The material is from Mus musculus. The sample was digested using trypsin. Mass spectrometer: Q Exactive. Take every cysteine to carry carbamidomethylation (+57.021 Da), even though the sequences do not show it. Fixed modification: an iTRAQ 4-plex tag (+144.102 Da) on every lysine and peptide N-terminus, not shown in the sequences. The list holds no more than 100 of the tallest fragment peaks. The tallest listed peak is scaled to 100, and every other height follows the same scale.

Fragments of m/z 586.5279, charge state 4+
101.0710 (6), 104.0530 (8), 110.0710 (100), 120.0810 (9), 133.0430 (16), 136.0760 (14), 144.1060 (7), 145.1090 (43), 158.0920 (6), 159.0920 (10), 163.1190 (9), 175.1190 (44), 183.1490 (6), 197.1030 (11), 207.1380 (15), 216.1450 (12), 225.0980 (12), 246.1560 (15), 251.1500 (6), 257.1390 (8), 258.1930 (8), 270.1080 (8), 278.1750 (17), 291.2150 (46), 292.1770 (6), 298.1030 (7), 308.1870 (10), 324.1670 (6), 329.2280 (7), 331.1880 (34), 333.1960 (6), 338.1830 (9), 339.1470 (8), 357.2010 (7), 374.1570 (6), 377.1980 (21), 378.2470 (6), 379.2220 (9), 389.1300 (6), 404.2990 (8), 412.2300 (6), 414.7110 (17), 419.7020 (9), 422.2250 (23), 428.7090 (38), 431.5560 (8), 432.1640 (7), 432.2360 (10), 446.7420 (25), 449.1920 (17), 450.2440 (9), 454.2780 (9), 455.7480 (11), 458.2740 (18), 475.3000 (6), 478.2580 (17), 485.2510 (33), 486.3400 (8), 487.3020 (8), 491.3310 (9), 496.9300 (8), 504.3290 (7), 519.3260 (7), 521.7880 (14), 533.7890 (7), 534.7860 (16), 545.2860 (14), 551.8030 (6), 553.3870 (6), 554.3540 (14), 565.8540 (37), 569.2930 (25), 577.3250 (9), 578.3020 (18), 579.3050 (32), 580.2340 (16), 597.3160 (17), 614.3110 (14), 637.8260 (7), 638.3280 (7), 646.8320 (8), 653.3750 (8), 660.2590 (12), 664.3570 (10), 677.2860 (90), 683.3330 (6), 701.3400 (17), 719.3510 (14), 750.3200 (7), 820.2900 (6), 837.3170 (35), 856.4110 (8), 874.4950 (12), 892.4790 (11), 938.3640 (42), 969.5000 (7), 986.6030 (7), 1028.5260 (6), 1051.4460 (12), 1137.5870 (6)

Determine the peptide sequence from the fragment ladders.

The precursor's neutral mass is 2342.082 Da, given m/z 586.5279 and charge 4+.

y ladder (C-terminus first), start = water + proton (19.018):
y1 175.1190: +156.1012 = R
y3 449.1920: +274.0730 = a gap (could be C(+57.02) + N, in either order)
y4 580.2340: +131.0420 = M
y5 677.2860: +97.0520 = P
y6 837.3170: +160.0310 = C(+57.02)
y7 938.3640: +101.0470 = T
y8 1051.4460: +113.0820 = L/I
MH+ - last y ion: 1291.64 = a gap, left open

b ladder as read from the N-terminus, with a proton (1.007) as the base:
b1 246.1560: +245.1487 = T with the terminal +144.10
b2 377.1980: +131.0420 = M
b4 545.2860: +168.0880 = a gap (could be A + P, in either order)
b6 719.3510: +174.0650 = maybe S + S
b7 856.4110: +137.0600 = H
b8 969.5000: +113.0890 = L/I

Between the cleavages of b 969.5000 and y 1051.4460, by the precursor mass: 323.15 = a gap (could be H + W, in either order)

From these steps alone: TM(168.0880 Da)(174.0650 Da)HL(323.15 Da)LTCPM(274.0730 Da)R. L stands for leucine or isoleucine, which have the same mass.

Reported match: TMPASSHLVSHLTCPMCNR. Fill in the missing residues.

PA weighs 168.090, for the gap of 168.0880.
SS weighs 174.064, for the gap of 174.0650.
VSH weighs 323.159, for the gap of 323.15.
C(cam)N weighs 274.074, for the gap of 274.0730.
Calculated mass 2342.087 Da; observed 2342.082 Da.

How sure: confident
Ion assignments: 104.0530 is Imm-M | 110.0710 is Imm-H | 133.0430 is Imm-C(cam) | 145.1090 is intact tag | 158.0920 is y1-NH3 | 175.1190 is y1 | 225.0980 is y3^2 | 246.1560 is b1 | 251.1500 is internal HL | 324.1670 is internal VSH | 338.1830 is internal SHL | 339.1470 is y5^2 | 377.1980 is b2 | 389.1300 is internal CPM | 419.7020 is b7-H2O^2 | 428.7090 is b7^2 | 431.5560 is b11^3 | 432.1640 is y3-NH3 | 449.1920 is y3 | 485.2510 is b8^2 | 534.7860 is b9^2 | 545.2860 is b4 | 569.2930 is b10-H2O^2 | 578.3020 is b10^2 | 580.2340 is y4 | 614.3110 is b5-H2O | 637.8260 is b11-H2O^2 | 638.3280 is b11-H2O^2 isotope | 646.8320 is b11^2 | 660.2590 is y5-NH3 | 677.2860 is y5 | 701.3400 is b6-H2O | 719.3510 is b6 | 820.2900 is y6-NH3 | 837.3170 is y6 | 856.4110 is b7 | 938.3640 is y7 | 969.5000 is b8 | 1051.4460 is y8 | 1137.5870 is b10-H2O